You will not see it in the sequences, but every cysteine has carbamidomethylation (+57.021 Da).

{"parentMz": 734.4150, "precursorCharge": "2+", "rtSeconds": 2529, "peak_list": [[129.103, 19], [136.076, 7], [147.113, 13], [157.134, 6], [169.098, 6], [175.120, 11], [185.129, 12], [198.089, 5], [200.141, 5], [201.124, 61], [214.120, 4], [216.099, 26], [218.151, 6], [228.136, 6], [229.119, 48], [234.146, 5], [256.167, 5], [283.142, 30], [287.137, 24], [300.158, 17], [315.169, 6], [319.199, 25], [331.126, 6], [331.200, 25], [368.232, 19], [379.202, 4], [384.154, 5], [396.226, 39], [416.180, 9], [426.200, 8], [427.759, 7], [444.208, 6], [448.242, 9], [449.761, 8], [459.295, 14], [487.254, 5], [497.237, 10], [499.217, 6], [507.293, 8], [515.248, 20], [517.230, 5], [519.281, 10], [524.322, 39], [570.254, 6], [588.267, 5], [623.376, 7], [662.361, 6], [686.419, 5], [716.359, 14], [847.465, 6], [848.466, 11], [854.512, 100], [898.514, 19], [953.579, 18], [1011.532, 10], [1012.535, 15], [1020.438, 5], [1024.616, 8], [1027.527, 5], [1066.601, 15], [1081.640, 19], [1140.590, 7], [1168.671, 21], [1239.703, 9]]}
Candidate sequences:
* DLASGAVPANLKPSK (99%)
Modifications: none; Intensity explained: 70%; Backbone bonds with an ion: 11 of 14; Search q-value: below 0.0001; From protein: LOW QUALITY PROTEIN: microtubule-associated protein 1A (MAP1A, A0A6J2BBF2); Order not fixed by the main ion series: D1-L2, P8-A9, N10-L11
Interpreted peaks:
ion	m/z
y1	147.113
y2	234.146
y3	331.200
y4	459.295
y6	686.419
y8	854.512
y8(2+)	427.759
y9	953.579
y10	1024.616
y11	1081.640
y12	1168.671
y13	1239.703
b2	229.119
b3	300.158
b5	444.208
b6	515.248
y1-H2O	129.103
b5-H2O	426.200
b6-H2O	497.237
a2	201.124
a6	487.254
internal LA-CO	157.134
internal PA	169.098
internal LA	185.129
internal ASG-H2O	198.089
internal NL-CO	200.141
internal ASG	216.099
internal NL	228.136
internal PAN	283.142
internal ASGA	287.137
internal SGAV	315.169
internal PANL	396.226
internal PANLK	524.322

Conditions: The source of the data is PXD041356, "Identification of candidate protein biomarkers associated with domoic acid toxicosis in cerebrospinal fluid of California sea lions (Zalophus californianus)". The origin of the sample is Zalophus californianus. Sample conditions: material: cerebrospinal fluid; setting: stranded animals in rehabilitation, collected post-mortem. Digestion was done with trypsin. Instrument: Orbitrap Fusion Lumos.